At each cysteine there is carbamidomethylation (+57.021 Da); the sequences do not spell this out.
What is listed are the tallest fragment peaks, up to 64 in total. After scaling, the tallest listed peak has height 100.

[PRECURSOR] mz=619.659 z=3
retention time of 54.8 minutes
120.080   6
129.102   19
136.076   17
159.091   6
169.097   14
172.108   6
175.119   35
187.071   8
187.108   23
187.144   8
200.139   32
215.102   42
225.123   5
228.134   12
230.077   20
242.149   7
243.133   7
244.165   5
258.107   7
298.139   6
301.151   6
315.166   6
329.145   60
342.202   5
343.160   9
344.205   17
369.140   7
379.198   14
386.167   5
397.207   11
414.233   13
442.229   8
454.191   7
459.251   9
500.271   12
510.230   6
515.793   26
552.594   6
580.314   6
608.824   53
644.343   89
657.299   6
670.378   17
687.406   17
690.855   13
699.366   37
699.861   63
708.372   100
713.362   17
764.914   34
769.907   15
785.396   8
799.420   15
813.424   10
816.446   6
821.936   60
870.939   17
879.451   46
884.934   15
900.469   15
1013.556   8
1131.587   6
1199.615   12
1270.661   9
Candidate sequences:
#1 VDNIQAGELTEGIWRR [99%]
PTMs: none
Elemental formula: C80H129N25O26
Theoretical neutral mass: 1855.9541 Da
Explained intensity: 82%
Bond coverage: 12 of 15
Protein match: FACT complex subunit SSRP1 (SSRP1, Q08945)
Residues: 40-55
Observed mass: 1855.955 Da
Stretches of unproven order: G12-R15
Annotation:
708.37 → y12++
644.34 → y11++
699.86 → y12-NH3++
329.15 → b3
821.94 → y14++
608.82 → y10++
879.45 → y15++
215.10 → b2
699.37 → y12-H2O++
175.12 → y1
764.91 → y13++
200.14 → NI-CO internal
515.79 → y8++
187.11 → a2
230.08 → DN internal
670.38 → y5-NH3
687.41 → y5
344.21 → y5++
870.94 → y15-NH3++
900.47 → y7-NH3
799.42 → y6-NH3
414.23 → a4
500.27 → y3-NH3
1199.62 → y10-NH3
228.13 → NI internal
813.42 → y14-NH3++
1270.66 → y11-NH3
459.25 → y7++
343.16 → DNI internal
442.23 → b4
1013.56 → y8-NH3
187.07 → GE internal
243.13 → EL internal
242.15 → IQ internal
258.11 → AGE internal
301.15 → a3
159.09 → imm W
580.31 → y9++
816.45 → y6
386.17 → QAGE internal
225.12 → EL-H2O internal

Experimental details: The sample derives from Homo sapiens. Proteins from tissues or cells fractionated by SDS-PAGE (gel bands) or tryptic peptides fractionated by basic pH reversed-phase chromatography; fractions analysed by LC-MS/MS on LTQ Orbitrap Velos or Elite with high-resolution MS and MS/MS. Experimental condition: clinical group: histologically normal; time: fetal; material: ovary; extract: basic reversed-phase peptide fractionation; method: basic reversed-phase fractionation, LTQ Orbitrap Elite; fraction: 23. Enzyme used for proteolysis: trypsin. Dissociation method: HCD.